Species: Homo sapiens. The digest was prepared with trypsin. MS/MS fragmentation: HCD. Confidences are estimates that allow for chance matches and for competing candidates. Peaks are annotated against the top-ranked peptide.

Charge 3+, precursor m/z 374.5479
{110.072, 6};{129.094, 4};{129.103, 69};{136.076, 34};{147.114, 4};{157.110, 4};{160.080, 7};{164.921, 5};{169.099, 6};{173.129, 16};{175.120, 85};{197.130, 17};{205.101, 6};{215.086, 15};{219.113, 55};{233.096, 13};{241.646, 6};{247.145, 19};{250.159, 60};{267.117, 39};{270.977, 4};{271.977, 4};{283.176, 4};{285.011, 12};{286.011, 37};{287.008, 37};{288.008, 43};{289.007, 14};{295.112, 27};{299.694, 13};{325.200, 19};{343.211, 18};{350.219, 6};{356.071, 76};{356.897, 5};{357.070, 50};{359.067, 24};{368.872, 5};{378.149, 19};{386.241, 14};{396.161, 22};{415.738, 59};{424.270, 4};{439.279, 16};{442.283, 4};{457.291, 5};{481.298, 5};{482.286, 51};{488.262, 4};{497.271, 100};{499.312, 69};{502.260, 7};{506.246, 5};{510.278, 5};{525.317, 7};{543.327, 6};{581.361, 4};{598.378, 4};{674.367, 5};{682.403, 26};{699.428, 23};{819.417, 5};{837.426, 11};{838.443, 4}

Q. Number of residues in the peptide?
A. Peptide length = 9 residues.

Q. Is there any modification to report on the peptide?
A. No reportable modification.

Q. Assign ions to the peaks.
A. 175.120 = y1 +R, 499.312 = y4 +PAR, 250.159 = y4++, 598.378 = y5 +V, 299.694 = y5++, 699.428 = y6 +T, 350.219 = y6++, 415.738 = y7++ +M, 497.271 = y8++ +Y, 157.110 = y1-H2O, 481.298 = y4-H2O, 482.286 = y4-NH3, 241.646 = y4-NH3++, 682.403 = y6-NH3, 488.262 = y8-H2O++, 506.246 = b4-H2O, 368.872 = precursor-NH3+++, 169.099 = internal-PA, 197.130 = internal-VP, 205.101 = internal-MT-CO, 215.086 = internal-MT-H2O, 233.096 = internal-MT, 267.117 = internal-YM-CO, 295.112 = internal-YM, 325.200 = internal-PAR, 378.149 = internal-YMT-H2O, 396.161 = internal-YMT, 424.270 = internal-VPAR, 136.076 = imm(Y)

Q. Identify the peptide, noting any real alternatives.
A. KYMTVPARR
Conf.: 99%